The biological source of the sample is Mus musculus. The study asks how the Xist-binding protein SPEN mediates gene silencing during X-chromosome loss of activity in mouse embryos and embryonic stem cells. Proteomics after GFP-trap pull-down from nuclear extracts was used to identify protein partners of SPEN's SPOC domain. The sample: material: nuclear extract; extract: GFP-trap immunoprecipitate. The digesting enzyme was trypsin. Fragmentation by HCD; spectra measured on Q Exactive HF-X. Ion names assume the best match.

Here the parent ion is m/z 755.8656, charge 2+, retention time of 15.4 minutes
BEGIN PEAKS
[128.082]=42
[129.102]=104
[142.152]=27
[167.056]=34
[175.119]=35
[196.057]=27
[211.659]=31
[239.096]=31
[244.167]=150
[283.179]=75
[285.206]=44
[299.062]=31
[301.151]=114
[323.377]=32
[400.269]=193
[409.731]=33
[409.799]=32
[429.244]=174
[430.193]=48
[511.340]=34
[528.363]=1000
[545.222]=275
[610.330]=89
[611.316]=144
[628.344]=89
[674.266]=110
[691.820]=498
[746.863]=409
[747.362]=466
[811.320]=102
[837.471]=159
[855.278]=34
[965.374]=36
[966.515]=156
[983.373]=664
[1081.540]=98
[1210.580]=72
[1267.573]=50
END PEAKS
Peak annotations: y2 +PK at 244.167, y3 +R at 400.269, y4 +K at 528.363, y7 +HGD at 837.471, y8 +E at 966.515, y9 +D at 1081.540, y10 +E at 1210.580, y12^2+ +GD at 691.820, b3 +KGD at 301.151, b4 +E at 430.193, b5 +D at 545.222, b6 +E at 674.266, b7 +H at 811.320, b9 +GD at 983.373, b11 +KR at 1267.573, y1-H2O at 129.102, y4-NH3 at 511.340, parent-H2O^2+ at 746.863, parent-NH3^2+ at 747.362, int(KR) at 285.206
Interpretation: KGDEDEHGDKRPK
Confidence: 0.99
Could also be: none
Modifications: none; Chemical formula: C61H99N21O24; Calculated monoisotopic mass: 1509.7172 Da; Error: -0.4 ppm; Explained intensity: 83%; Backbone bonds with an ion: 9 of 12; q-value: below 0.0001; Species: Mus musculus; Order not fixed by the main ion series: G2-D3, G8-D9, P12-K13